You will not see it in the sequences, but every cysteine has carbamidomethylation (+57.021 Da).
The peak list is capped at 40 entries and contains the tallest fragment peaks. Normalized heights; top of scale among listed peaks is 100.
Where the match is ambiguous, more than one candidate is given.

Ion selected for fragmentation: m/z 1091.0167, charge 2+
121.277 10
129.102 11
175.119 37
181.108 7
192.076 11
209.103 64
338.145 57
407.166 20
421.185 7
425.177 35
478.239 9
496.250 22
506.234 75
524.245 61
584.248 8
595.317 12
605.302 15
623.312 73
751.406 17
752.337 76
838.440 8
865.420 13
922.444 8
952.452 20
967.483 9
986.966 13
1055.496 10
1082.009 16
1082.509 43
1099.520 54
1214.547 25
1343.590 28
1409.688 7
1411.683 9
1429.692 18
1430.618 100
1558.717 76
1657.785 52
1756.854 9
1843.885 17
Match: AHESVVKSEDFSLPAYMDR
Certainty: 0.99
Runners-up: none
Mods: none; Calculated mass: 2180.0208 Da; Precursor mass error: -0.9 ppm; Bond coverage: 16 of 18; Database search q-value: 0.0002; Source protein: Cytochrome c oxidase subunit 4 isoform 1, mitochondrial (COX4I1, P13073); Residues: 23-41; Measured neutral mass: 2180.019 Da; Order not fixed by the main ion series: P14-A15, M17-D18
Marked peaks: 175.119 y1; 181.108 a2; 209.103 b2; 338.145 b3; 407.166 b4-H2O; 421.185 y3; 425.177 b4; 496.250 a5; 506.234 b5-H2O; 524.245 b5; 584.248 y4; 595.317 a6; 605.302 b6-H2O; 623.312 b6; 751.406 b7; 752.337 y6; 838.440 b8; 865.420 y7; 922.444 y16++; 952.452 y8; 967.483 b9; 986.966 y17++; 1055.496 y18++; 1082.009 prec-H2O++; 1082.509 b10; 1099.520 y9; 1214.547 y10; 1343.590 y11; 1411.683 b13-H2O; 1429.692 b13; 1430.618 y12; 1558.717 y13; 1657.785 y14; 1756.854 y15; 1843.885 y16

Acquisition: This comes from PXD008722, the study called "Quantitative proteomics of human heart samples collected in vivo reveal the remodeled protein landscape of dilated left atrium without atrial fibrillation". The biological material was derived from Homo sapiens. Tissue homogenized, TCA precipitated, reduced/alkylated, Lys-C/trypsin in-solution digest, C18 SepPak desalting, high-pH reversed-phase prefractionation into 12 fractions; nano-LC C18 1 h gradient, Q Exactive HF, positive ESI, data-dependent Top12 HCD. The sample was digested using trypsin. Fragmentation = HCD.